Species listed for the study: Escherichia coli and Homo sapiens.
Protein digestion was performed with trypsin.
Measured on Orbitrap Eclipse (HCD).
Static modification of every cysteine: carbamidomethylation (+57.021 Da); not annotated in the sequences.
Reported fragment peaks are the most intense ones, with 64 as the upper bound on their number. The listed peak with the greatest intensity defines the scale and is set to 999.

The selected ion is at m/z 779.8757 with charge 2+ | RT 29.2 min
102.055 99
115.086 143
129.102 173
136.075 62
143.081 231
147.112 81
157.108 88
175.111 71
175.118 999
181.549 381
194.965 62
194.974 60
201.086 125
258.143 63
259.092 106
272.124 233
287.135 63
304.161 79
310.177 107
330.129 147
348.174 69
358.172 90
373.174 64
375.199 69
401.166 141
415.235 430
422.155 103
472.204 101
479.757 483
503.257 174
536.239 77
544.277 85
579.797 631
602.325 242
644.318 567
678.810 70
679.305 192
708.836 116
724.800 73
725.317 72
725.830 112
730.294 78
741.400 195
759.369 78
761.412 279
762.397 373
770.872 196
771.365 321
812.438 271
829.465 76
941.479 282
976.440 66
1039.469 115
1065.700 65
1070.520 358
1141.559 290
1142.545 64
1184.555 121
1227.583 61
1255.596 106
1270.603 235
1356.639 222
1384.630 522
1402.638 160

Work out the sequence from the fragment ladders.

Taking the precursor at m/z 779.8757 with its charge of 2+, we get a neutral mass of 1557.737 Da.

y ladder as read from the C-terminus, with water plus a proton (19.018) as the base:
y1 175.118: +156.100 = R
y2 304.161: +129.043 = E
y3 375.199: +71.038 = A
y4 503.257: +128.058 = Q
y5 602.325: +99.068 = V
y7 829.465: +227.140 = a gap that may be A + R, or L/I + N, or Q + V (this step gives no order)
Gap from the last y ion to MH+: 729.28 = an unassigned stretch

b ions in order from the N-terminus, measured from a proton (1.007):
b2 143.081: +142.074 = a mass that would fit A + A
b3 272.124: +129.043 = E
b4 401.166: +129.042 = E
b5 472.204: +71.038 = A
b7 730.294: +258.090 = a mass that would fit E + E
b? 1184.555: +454.261 = an unassigned stretch
b? 1255.596: +71.041 = A
b? 1384.630: +129.034 = E
Gap between the last b ion and the whole peptide (MH+, less water): 156.10 = R

Sequence with mass gaps: (142.074 Da)EEA(258.090 Da)(227.140 Da)VQAER.

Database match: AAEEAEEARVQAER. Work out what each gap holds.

Gap 142.074 -> AA (142.074)
Gap 258.090 -> EE (258.085)
Gap 227.140 -> AR (227.138)
The whole peptide comes to 1557.738 Da, against 1557.737 measured.

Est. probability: 0.99
Matched peaks: 102.055 is immonium E | 115.086 is a2 | 143.081 is b2 | 157.108 is y1-H2O | 175.118 is y1 | 201.086 is int AE | 259.092 is int EE | 272.124 is b3 | 287.135 is y2-NH3 | 304.161 is y2 | 330.129 is int AEE | 358.172 is y3-NH3 | 373.174 is a4 | 375.199 is y3 | 401.166 is b4 | 415.235 is y7++ | 472.204 is b5 | 479.757 is y8++ | 503.257 is y4 | 544.277 is y9++ | 579.797 is y10++ | 602.325 is y5 | 644.318 is y11++ | 708.836 is y12++ | 730.294 is b7 | 741.400 is y6-NH3 | 770.872 is prec-H2O++ | 771.365 is prec-NH3++ | 812.438 is y7-NH3 | 829.465 is y7 | 941.479 is y8-NH3 | 1039.469 is b10-NH3 | 1070.520 is y9-NH3 | 1141.559 is y10-NH3 | 1184.555 is b11 | 1255.596 is b12 | 1270.603 is y11-NH3 | 1356.639 is a13 | 1384.630 is b13